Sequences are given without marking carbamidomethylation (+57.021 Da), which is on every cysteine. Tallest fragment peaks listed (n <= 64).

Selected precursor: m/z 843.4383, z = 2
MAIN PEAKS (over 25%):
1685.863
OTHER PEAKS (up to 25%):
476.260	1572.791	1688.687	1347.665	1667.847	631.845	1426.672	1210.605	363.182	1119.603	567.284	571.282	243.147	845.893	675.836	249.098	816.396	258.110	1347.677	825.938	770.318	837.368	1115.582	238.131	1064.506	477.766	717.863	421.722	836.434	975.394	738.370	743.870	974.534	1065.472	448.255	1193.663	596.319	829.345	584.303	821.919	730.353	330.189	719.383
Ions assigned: y5 = 567.284, y11 = 1210.605, y12 +H = 1347.665, y13++ +Q = 738.370, y14 +P = 1572.791, b4 = 476.260, b10 = 1119.603, b9-H2O++ = 477.766, precursor = 1685.863
Peptide: LPQHPNALTFAAYDK
Confidence in the match: probable
PTMs: none
Formula: C78H116N20O22
Monoisotopic mass: 1684.8573 Da
Error: +2.8 ppm
Share of listed intensity explained: 67%
Cleavages seen: 5 of 14
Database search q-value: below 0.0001

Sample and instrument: The sample was sourced from Caulobacter vibrioides NA1000. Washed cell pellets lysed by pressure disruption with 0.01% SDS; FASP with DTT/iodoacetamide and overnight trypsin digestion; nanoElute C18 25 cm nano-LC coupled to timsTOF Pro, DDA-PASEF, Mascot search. Conditions of this sample: strain: NA1000; material: whole cells. Protease used: trypsin. Tandem mass spectra were obtained on timsTOF Pro.